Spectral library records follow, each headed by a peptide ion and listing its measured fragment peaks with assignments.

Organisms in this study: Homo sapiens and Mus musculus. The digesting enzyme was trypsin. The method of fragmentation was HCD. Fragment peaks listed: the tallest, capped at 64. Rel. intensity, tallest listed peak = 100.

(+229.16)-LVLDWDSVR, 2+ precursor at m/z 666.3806
    110.0707,8
    120.0801,7
    158.0922,8 = y1-NH3
    159.0903,15 = imm. W
    159.1117,5 = internal-SV-CO
    175.1032,5
    175.1178,77 = y1
    176.1572,4
    178.3025,10
    187.1059,8 = internal-SV
    188.1572,7
    230.1689,100 = tag ion
    248.1793,10
    257.1589,7 = y2-NH3
    269.1601,5
    274.1876,5 = y2
    277.1169,5
    302.1125,8 = internal-DW
    315.2581,30 = a1
    317.2006,9
    343.2104,6 = y3-H2O
    343.2524,57 = b1
    344.1890,6 = y3-NH3
    361.2177,93 = y3
    376.2767,9
    387.2708,7
    430.2823,7
    442.3215,33 = b2
    555.4060,17 = b3
    604.3647,6
    657.3727,11 = p-H2O 2+
    662.3235,81 = y5
    670.4314,83 = b4
    769.4596,12
    842.4775,9
    882.5493,6
    890.4297,22 = y7
    893.4613,6
    945.5275,7
    971.5356,54 = b6
    989.4975,29 = y8
    1040.5676,6 = b7-H2O
    1058.5707,15 = b7
    1102.5938,11
    1103.6003,18
    1158.6008,6
    1159.6042,8
    1173.6211,20
    1174.6306,54
Probability: 99%

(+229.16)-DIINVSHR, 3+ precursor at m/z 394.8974
    110.0712,19 = imm. H
    112.0870,2 = imm. R-NH3
    120.0808,2
    141.1025,1
    155.0927,1
    156.0765,3
    156.5925,3 = y2 2+
    158.0923,5 = y1-NH3
    166.0613,1
    169.1331,3
    173.1500,1
    175.1189,37 = y1
    186.1233,3 = internal-NV-CO
    195.0879,1
    197.1038,2 = internal-SH-CO
    200.1087,2 = y3 2+
    207.0877,2 = internal-SH-H2O
    208.0708,3
    214.1189,2 = internal-NV
    215.6469,5
    223.0017,3
    225.0978,15 = internal-SH
    230.1700,16 = tag ion
    242.1253,1
    248.1807,4
    252.1454,4
    273.2119,8
    277.1413,2
    278.1248,2
    294.1674,2 = y2-H2O
    295.1509,7 = y2-NH3
    306.1546,1
    312.1779,14 = y2
    315.2588,4
    339.1777,1
    343.2535,6
    345.1967,100 = b1
    352.1650,1
    362.2238,7
    364.1754,2
    367.2290,2
    376.2752,4
    382.1836,7 = y3-NH3
    399.2092,34 = y3
    430.2856,35 = a2
    457.2913,3
    458.2072,2
    458.2801,72 = b2
    480.3118,4
    498.2776,10 = y4
    506.3145,2
    508.2619,7
    535.3149,1
    543.3681,4 = a3
    565.2795,1
    571.3634,18 = b3
    578.2721,2
    588.3912,2
    595.2935,6 = y5-NH3
    605.3831,2
    612.3192,15 = y5
    623.2904,3
    657.4096,3 = a4
    685.4053,10 = b4
Probability: 99%

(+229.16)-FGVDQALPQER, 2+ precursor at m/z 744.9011
    110.0711,23
    158.0923,11 = y1-NH3
    175.1189,76 = y1
    176.1590,5
    186.1525,5
    188.1601,9
    226.1187,23 = internal-PQ
    230.1701,100 = tag ion
    248.1808,5
    290.1460,66
    304.1613,6 = y2
    310.1133,6
    315.1295,6 = internal-DQA
    349.2440,18 = a1
    355.1619,12 = internal-PQE
    359.2132,6
    372.1874,6
    376.2759,12
    377.2386,18 = b1
    434.2608,15 = b2
    449.7213,8
    469.2413,6
    476.2104,8
    484.2743,5
    495.2189,11
    505.3284,13 = a3
    506.2607,5
    512.2455,39 = y4-NH3
    513.2422,5
    522.1501,6
    529.2724,34 = y4
    533.3256,17 = b3
    561.3038,5
    567.1672,16
    588.1017,5
    591.8276,5
    622.6829,18
    625.3325,5 = y5-NH3
    631.1954,6
    631.6866,18
    642.3575,9 = y5
    648.3541,59 = b4
    688.2277,12
    713.3959,11 = y6
    776.4135,29 = b5
    819.4572,12 = a6
    823.4443,7 = y7-H2O
    824.4246,14 = y7-NH3
    841.4504,55 = y7
    847.4492,47 = b6
    929.5825,6
    932.5425,5 = a7
    956.4778,13 = y8
    960.5322,35 = b7
    1055.5410,6 = y9
    1112.5657,25 = y10
    1259.6329,14
    1313.6484,5
    1314.6588,9
    1316.6658,6
    1330.6660,21
    1331.6722,47
    1334.6776,27
    1335.6991,11
Probability: 99%

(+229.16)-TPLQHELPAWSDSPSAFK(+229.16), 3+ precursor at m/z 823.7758
    110.0706,29 = imm. H
    120.0803,14 = imm. F
    136.0748,5
    159.0909,12 = imm. W
    169.0965,8 = internal-PA
    175.1181,10
    178.2932,7
    186.1522,6
    230.1444,7
    230.1692,100 = tag ion
    248.1795,44
    262.1380,7
    284.1230,8
    315.2586,10
    331.2175,17 = b1
    343.2529,25
    345.2249,7
    346.2238,7
    362.1804,7
    376.2748,49 = y1
    389.7383,6 = y5 2+
    403.7378,33 = b5 2+
    409.2286,6
    430.2874,7
    442.3207,6
    454.2632,15
    468.2597,79 = b6 2+
    473.2562,10
    501.7928,8
    523.3441,21 = y2
    524.8021,31 = b7 2+
    525.2951,6
    529.3398,10
    532.3272,10
    541.3526,14 = b3
    573.3253,7 = b8 2+
    579.3094,6
    594.3813,11 = y3
    608.8422,10 = b9 2+
    620.3278,8
    624.3480,6
    641.4171,7 = a4
    644.3632,7
    660.3648,7
    669.4109,67 = b4
    681.4071,13 = y4
    721.4016,7
    733.4093,10
    778.4631,50 = y5
    791.4317,7
    791.9264,9
    802.4182,6
    806.4686,14 = b5
    832.4695,8
    865.4932,30 = y6
    935.5095,24 = b6
    980.5044,7
    1048.5900,14 = b7
    1062.5593,7
    1067.5511,22 = y8
    1111.5944,6
    1253.6211,13 = y9
    1421.7179,16 = y11
    1489.7627,10
Probability: 99%